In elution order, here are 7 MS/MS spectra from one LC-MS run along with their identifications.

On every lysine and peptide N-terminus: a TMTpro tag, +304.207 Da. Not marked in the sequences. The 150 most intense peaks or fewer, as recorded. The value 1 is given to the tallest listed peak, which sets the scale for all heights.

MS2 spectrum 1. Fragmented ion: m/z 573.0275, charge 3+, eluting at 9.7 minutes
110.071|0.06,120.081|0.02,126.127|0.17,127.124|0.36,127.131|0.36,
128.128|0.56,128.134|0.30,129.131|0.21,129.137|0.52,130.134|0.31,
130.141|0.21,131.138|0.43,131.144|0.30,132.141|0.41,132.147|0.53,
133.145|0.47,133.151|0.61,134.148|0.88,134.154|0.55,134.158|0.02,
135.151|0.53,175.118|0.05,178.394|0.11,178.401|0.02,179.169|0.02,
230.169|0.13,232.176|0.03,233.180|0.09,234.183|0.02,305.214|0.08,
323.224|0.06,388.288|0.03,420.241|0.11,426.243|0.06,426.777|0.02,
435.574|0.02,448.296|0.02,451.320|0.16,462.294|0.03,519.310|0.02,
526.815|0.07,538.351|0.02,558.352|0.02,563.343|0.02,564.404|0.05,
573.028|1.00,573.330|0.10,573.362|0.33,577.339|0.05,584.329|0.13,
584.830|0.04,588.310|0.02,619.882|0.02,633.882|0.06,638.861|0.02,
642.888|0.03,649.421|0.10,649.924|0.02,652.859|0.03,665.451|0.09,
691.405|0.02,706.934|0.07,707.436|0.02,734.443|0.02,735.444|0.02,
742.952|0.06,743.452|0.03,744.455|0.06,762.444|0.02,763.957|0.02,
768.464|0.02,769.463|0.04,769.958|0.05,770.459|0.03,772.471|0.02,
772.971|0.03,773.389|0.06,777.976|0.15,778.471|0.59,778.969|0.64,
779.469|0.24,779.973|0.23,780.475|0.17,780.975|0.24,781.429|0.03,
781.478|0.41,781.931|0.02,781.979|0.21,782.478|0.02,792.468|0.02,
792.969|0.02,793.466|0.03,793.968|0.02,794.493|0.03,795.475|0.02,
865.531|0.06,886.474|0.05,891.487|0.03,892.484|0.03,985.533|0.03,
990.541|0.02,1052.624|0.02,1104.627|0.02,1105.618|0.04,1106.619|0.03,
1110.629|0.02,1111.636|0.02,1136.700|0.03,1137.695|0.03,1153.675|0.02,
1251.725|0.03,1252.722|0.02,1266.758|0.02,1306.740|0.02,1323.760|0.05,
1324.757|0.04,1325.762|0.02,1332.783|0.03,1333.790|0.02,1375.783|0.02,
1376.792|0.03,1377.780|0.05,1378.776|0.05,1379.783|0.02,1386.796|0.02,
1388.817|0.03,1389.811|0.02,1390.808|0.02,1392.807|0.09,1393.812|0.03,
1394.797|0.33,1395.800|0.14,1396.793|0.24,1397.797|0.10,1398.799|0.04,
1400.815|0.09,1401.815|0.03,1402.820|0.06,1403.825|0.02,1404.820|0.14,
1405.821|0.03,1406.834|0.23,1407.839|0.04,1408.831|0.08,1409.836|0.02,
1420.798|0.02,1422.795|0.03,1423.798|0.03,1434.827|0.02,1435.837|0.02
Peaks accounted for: 451.320 y1, 564.404 y2, 665.451 y3, 794.493 y4, 865.531 y5, 649.421 y6 2+, 420.241 b1, 426.777 b2 2+, 462.294 b3 2+, 1052.624 b4, 526.815 b4 2+, 1153.675 b5, 577.339 b5 2+, 1266.758 b6, 633.882 b6 2+, 573.028 parent 3+, 305.214 tag ion, 126.127 reporter, 127.124 reporter, 127.131 reporter, 128.128 reporter, 128.134 reporter, 129.131 reporter, 129.137 reporter, 130.134 reporter, 130.141 reporter, 131.138 reporter, 131.144 reporter, 132.141 reporter, 132.147 reporter, 133.145 reporter, 133.151 reporter, 134.148 reporter, 134.154 reporter, 134.158 reporter, 135.151 reporter, 573.362 parent 3+ 13C, 649.924 y6 2+ 13C
Rank 1: DKAETLK (good, 90%)
Theoretical neutral mass: 1716.0603 Da; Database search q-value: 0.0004; Residues the ladder does not order: none

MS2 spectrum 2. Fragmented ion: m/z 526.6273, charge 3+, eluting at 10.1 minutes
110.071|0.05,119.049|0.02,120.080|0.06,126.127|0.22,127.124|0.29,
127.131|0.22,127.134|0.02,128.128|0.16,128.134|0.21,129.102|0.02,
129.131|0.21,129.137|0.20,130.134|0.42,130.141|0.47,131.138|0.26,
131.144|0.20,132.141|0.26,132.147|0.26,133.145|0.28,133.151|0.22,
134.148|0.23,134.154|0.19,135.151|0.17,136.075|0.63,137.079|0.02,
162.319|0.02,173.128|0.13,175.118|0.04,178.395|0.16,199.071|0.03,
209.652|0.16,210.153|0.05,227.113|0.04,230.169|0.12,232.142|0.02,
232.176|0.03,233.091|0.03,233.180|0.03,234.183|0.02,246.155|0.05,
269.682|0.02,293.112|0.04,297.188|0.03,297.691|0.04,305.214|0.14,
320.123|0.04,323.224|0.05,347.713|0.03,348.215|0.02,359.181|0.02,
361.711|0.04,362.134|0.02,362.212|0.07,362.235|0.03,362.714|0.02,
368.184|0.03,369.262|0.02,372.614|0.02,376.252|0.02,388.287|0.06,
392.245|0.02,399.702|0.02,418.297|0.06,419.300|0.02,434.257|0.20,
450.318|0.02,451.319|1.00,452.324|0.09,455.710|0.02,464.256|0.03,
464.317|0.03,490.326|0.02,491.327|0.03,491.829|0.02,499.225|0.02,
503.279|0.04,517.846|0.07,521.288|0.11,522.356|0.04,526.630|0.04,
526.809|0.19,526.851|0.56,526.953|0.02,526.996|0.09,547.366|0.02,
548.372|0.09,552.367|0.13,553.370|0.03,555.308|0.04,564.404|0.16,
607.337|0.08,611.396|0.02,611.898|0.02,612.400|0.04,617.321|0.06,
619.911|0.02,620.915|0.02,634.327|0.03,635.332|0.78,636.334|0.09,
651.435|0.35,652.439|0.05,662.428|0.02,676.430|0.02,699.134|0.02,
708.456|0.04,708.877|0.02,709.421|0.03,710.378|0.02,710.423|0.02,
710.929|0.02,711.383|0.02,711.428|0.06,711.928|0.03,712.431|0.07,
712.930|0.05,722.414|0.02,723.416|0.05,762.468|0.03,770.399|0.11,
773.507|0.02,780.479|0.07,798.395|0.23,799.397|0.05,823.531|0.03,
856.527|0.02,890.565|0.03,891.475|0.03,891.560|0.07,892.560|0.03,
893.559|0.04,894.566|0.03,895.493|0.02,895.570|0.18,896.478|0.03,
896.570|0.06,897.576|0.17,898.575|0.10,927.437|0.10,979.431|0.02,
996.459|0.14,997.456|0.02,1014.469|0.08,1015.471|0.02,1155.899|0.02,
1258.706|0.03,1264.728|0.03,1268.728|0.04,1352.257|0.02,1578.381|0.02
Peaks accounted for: 451.319 y1, 564.404 y2, 651.435 y3, 780.479 y4, 434.257 b1, 521.288 b2, 635.332 b3, 798.395 b4, 927.437 b5, 1014.469 b6, 762.468 y4-H2O, 503.279 b2-H2O, 617.321 b3-H2O, 996.459 b6-H2O, 607.337 a3, 770.399 a4, 526.630 parent 3+, 293.112 YE internal, 136.075 imm Y, 305.214 tag ion, 126.127 reporter, 127.124 reporter, 127.131 reporter, 127.134 reporter, 128.128 reporter, 128.134 reporter, 129.131 reporter, 129.137 reporter, 130.134 reporter, 130.141 reporter, 131.138 reporter, 131.144 reporter, 132.141 reporter, 132.147 reporter, 133.145 reporter, 133.151 reporter, 134.148 reporter, 134.154 reporter, 135.151 reporter, 137.079 imm Y 13C, 452.324 y1 13C, 636.334 b3 13C, 652.439 y3 13C, 799.397 b4 13C, 997.456 b6-H2O 13C, 1015.471 b6 13C
Rank 1: ESNYESIK (firm, 99%)
Theoretical neutral mass: 1576.8594 Da; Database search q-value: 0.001; Residues the ladder does not order: none

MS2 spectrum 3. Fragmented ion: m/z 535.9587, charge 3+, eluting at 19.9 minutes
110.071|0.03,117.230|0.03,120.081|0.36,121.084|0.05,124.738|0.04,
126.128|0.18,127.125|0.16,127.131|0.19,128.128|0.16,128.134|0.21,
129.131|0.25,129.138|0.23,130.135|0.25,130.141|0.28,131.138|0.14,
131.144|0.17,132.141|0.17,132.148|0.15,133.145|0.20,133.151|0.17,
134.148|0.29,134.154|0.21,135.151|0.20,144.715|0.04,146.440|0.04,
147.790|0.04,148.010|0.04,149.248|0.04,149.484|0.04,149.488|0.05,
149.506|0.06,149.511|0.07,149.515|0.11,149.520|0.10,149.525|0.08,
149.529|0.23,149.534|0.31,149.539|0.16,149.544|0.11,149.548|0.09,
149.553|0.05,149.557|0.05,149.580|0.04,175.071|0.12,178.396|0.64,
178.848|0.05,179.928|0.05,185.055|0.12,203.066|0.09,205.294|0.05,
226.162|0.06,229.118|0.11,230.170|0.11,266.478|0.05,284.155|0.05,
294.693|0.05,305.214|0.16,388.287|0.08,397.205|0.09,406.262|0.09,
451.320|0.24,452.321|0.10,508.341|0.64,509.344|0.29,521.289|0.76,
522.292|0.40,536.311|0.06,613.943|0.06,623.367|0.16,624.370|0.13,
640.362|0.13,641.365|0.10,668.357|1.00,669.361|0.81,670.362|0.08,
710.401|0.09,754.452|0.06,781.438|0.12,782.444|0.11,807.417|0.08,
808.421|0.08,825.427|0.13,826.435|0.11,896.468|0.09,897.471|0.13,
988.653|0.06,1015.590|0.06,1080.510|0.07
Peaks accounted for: 451.320 y1, 226.162 y1 2+, 508.341 y2, 623.367 y3, 710.401 y4, 825.427 y5, 406.262 b1, 521.289 b2, 668.357 b3, 781.438 b4, 896.468 b5, 807.417 y5-H2O, 1080.510 b7-H2O, 640.362 a3, 175.071 DS-CO internal, 185.055 DS-H2O internal, 203.066 DS internal, 229.118 ID internal, 120.081 imm F, 305.214 tag ion, 126.128 reporter, 127.125 reporter, 127.131 reporter, 128.128 reporter, 128.134 reporter, 129.131 reporter, 129.138 reporter, 130.135 reporter, 130.141 reporter, 131.138 reporter, 131.144 reporter, 132.141 reporter, 132.148 reporter, 133.145 reporter, 133.151 reporter, 134.148 reporter, 134.154 reporter, 135.151 reporter, 121.084 imm F 13C, 452.321 y1 13C, 509.344 y2 13C, 522.292 b2 13C, 624.370 y3 13C, 641.365 a3 13C, 669.361 b3 13C, 670.362 b3 13C2, 782.444 b4 13C, 808.421 y5-H2O 13C, 826.435 y5 13C
Rank 1: TDFIDSDGK (firm, 99%)
Theoretical neutral mass: 1604.8543 Da; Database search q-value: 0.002; Residues the ladder does not order: none

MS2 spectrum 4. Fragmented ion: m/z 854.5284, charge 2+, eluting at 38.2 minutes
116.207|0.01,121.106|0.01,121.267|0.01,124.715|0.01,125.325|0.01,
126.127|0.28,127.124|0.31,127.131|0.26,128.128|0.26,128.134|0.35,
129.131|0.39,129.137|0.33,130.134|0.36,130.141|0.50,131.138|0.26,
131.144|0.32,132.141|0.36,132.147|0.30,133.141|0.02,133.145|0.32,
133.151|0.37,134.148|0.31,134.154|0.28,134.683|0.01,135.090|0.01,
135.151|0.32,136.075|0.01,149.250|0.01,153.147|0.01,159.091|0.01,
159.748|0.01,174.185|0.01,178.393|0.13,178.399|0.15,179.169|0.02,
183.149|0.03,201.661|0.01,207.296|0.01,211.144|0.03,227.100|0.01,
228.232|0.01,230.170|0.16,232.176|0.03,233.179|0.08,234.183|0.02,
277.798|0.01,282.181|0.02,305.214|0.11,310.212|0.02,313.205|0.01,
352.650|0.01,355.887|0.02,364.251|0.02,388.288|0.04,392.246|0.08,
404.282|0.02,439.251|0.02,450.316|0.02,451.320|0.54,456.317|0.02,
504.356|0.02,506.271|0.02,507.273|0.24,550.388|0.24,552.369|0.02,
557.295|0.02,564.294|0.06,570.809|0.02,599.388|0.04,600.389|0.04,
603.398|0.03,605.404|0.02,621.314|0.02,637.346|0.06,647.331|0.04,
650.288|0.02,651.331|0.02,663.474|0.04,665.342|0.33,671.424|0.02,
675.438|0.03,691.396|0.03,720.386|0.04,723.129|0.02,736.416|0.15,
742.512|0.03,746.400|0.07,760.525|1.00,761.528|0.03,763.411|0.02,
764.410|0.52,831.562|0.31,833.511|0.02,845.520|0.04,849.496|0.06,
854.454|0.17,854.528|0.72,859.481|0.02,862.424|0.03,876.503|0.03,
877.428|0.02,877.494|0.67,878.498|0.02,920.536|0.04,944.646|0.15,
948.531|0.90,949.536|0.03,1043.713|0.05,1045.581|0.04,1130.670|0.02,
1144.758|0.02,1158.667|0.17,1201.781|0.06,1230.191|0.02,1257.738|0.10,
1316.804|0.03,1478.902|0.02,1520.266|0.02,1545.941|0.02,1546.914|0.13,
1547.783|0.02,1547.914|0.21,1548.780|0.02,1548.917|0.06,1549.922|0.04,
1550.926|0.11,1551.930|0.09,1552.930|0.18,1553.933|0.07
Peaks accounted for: 451.320 y1, 550.388 y2, 663.474 y3, 760.525 y4, 831.562 y5, 944.646 y6, 1043.713 y7, 1144.758 y8, 1201.781 y9, 1316.804 y10, 392.246 b1, 507.273 b2, 564.294 b3, 665.342 b4, 764.410 b5, 877.494 b6, 948.531 b7, 1045.581 b8, 1158.667 b9, 1257.738 b10, 742.512 y4-H2O, 647.331 b4-H2O, 746.400 b5-H2O, 859.481 b6-H2O, 364.251 a1, 637.346 a4, 736.416 a5, 849.496 a6, 920.536 a7, 1130.670 a9, 845.520 parent-H2O 2+, 854.528 parent 2+, 183.149 PI-CO internal, 211.144 PI internal, 282.181 LAP internal, 310.212 PIV internal, 305.214 tag ion, 126.127 reporter, 127.124 reporter, 127.131 reporter, 128.128 reporter, 128.134 reporter, 129.131 reporter, 129.137 reporter, 130.134 reporter, 130.141 reporter, 131.138 reporter, 131.144 reporter, 132.141 reporter, 132.147 reporter, 133.141 reporter, 133.145 reporter, 133.151 reporter, 134.148 reporter, 134.154 reporter, 135.151 reporter, 761.528 y4 13C, 878.498 b6 13C, 949.536 b7 13C
Rank 1: SDGTVLAPIVK (firm, 99%)
Theoretical neutral mass: 1707.0428 Da; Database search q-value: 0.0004; Residues the ladder does not order: none

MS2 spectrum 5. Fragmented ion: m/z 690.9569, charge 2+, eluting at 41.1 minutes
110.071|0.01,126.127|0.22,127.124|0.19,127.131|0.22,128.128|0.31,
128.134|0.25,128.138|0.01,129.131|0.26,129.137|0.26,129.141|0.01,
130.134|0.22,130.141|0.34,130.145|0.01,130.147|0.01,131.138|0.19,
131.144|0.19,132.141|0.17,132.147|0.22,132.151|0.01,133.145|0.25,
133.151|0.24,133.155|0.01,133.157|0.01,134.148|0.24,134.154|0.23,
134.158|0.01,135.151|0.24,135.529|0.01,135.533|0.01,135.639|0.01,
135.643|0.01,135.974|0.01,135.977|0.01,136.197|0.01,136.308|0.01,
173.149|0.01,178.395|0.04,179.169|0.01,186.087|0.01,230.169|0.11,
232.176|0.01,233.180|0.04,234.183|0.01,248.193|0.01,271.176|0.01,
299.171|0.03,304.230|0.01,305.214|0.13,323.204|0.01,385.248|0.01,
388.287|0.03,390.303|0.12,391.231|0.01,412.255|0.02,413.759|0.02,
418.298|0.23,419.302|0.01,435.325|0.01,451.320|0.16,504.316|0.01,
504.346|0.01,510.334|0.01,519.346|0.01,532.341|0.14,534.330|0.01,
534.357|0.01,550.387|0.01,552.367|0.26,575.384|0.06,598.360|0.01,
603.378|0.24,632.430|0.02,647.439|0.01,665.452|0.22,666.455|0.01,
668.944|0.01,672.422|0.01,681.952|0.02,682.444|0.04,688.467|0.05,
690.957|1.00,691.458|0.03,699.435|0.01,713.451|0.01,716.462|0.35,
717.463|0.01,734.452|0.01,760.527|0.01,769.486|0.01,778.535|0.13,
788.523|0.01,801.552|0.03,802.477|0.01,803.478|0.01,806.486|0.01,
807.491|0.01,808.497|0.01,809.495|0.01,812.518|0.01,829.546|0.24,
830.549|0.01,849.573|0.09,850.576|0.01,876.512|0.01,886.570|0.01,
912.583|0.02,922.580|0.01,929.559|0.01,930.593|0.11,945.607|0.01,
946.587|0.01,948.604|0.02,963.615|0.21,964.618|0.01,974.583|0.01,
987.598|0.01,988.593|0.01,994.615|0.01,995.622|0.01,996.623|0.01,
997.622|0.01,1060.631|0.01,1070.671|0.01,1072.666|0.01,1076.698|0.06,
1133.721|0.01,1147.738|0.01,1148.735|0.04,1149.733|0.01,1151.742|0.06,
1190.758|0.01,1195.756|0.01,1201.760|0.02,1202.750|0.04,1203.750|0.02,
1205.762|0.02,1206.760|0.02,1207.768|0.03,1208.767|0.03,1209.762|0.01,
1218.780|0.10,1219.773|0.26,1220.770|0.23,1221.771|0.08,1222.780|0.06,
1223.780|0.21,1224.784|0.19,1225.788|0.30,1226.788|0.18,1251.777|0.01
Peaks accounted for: 451.320 y1, 552.367 y2, 665.452 y3, 778.535 y4, 849.573 y5, 963.615 y6, 418.298 b1, 532.341 b2, 603.378 b3, 716.462 b4, 829.546 b5, 930.593 b6, 534.357 y2-H2O, 647.439 y3-H2O, 760.527 y4-H2O, 945.607 y6-H2O, 946.587 y6-NH3, 699.435 b4-NH3, 812.518 b5-NH3, 912.583 b6-H2O, 390.303 a1, 504.346 a2, 575.384 a3, 688.467 a4, 801.552 a5, 681.952 parent-H2O 2+, 682.444 parent-NH3 2+, 690.957 parent 2+, 186.087 NA internal, 299.171 NAL internal, 412.255 NALL internal, 305.214 tag ion, 126.127 reporter, 127.124 reporter, 127.131 reporter, 128.128 reporter, 128.134 reporter, 128.138 reporter, 129.131 reporter, 129.137 reporter, 129.141 reporter, 130.134 reporter, 130.141 reporter, 130.145 reporter, 130.147 reporter, 131.138 reporter, 131.144 reporter, 132.141 reporter, 132.147 reporter, 132.151 reporter, 133.145 reporter, 133.151 reporter, 133.155 reporter, 133.157 reporter, 134.148 reporter, 134.154 reporter, 134.158 reporter, 135.151 reporter, 419.302 b1 13C, 666.455 y3 13C, 691.458 parent 2+ 13C, 717.463 b4 13C, 830.549 b5 13C, 850.576 y5 13C, 964.618 y6 13C
Rank 1: INALLTK (firm, 99%)
Theoretical neutral mass: 1379.8997 Da; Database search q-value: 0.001; Residues the ladder does not order: none

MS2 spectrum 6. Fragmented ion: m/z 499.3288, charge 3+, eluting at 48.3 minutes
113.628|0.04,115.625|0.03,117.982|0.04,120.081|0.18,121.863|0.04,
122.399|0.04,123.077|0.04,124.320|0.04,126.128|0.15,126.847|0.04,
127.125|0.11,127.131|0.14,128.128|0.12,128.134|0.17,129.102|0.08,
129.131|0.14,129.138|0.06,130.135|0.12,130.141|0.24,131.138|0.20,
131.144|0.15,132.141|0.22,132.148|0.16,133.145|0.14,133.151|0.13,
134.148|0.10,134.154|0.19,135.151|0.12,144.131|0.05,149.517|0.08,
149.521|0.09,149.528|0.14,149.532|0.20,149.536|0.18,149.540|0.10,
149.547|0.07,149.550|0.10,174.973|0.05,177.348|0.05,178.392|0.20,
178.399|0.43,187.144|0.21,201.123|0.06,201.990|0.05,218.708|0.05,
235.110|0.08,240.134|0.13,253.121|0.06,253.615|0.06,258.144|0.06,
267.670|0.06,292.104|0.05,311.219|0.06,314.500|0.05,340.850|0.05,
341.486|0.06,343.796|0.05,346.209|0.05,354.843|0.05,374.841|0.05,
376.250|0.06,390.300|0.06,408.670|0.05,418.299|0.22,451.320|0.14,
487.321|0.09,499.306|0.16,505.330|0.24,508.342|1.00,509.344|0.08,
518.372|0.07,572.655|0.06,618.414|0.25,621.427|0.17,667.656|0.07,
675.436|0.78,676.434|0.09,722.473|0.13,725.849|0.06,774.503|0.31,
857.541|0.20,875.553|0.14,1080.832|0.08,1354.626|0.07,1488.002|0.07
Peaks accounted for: 451.320 y1, 508.342 y2, 621.427 y3, 311.219 y3 2+, 722.473 y4, 418.299 b1, 505.330 b2, 618.414 b3, 675.436 b4, 774.503 b5, 875.553 b6, 487.321 b2-H2O, 857.541 b6-H2O, 390.300 a1, 201.123 SL internal, 240.134 SLG-H2O internal, 258.144 SLG internal, 126.128 reporter, 127.125 reporter, 127.131 reporter, 128.128 reporter, 128.134 reporter, 129.131 reporter, 129.138 reporter, 130.135 reporter, 130.141 reporter, 131.138 reporter, 131.144 reporter, 132.141 reporter, 132.148 reporter, 133.145 reporter, 133.151 reporter, 134.148 reporter, 134.154 reporter, 135.151 reporter, 509.344 y2 13C, 676.434 b4 13C
Rank 1: ISLGVTLGK (firm, 99%)
Theoretical neutral mass: 1494.9631 Da; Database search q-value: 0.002; Residues the ladder does not order: none

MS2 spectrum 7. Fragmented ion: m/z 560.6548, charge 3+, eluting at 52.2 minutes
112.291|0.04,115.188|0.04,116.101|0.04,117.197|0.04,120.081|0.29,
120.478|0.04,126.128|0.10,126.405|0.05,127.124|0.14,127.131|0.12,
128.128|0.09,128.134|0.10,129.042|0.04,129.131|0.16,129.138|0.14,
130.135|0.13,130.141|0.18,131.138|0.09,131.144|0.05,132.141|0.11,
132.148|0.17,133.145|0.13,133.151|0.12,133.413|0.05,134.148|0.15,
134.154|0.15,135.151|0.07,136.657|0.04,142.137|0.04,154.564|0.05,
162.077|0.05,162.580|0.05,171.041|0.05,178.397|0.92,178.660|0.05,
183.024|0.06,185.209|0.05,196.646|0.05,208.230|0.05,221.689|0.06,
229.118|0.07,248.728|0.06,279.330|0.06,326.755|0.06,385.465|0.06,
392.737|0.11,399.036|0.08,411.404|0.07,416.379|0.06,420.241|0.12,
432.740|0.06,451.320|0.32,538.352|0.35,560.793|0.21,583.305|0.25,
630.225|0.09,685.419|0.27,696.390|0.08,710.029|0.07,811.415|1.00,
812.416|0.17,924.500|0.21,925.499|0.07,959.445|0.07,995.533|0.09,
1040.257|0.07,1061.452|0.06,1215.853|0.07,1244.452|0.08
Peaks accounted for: 451.320 y1, 538.352 y2, 685.419 y3, 420.241 b1, 583.305 b2, 696.390 b3, 811.415 b4, 924.500 b5, 995.533 b6, 229.118 ID internal, 120.081 imm F, 126.128 reporter, 127.124 reporter, 127.131 reporter, 128.128 reporter, 128.134 reporter, 129.131 reporter, 129.138 reporter, 130.135 reporter, 130.141 reporter, 131.138 reporter, 131.144 reporter, 132.141 reporter, 132.148 reporter, 133.145 reporter, 133.151 reporter, 134.148 reporter, 134.154 reporter, 135.151 reporter, 812.416 b4 13C, 925.499 b5 13C
Rank 1: DYIDLAFSK (firm, 99%)
Theoretical neutral mass: 1678.9427 Da; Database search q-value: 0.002; Residues the ladder does not order: none

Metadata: Biological source: Saccharomyces cerevisiae. Cells harvested by centrifugation, rinsed with 20% TCA, digested, TMT-labelled and multiplexed; proteome and phosphopeptide-enriched fractions analysed on Orbitrap Fusion Lumos and Orbitrap Eclipse. Conditions of this sample: strain: W303; material: cells; genotype: wild type; medium: YEPD (yeast extract, peptone, glucose); method: TMT isobaric labelling. The proteins underwent trypsin digestion. Fragmented using HCD.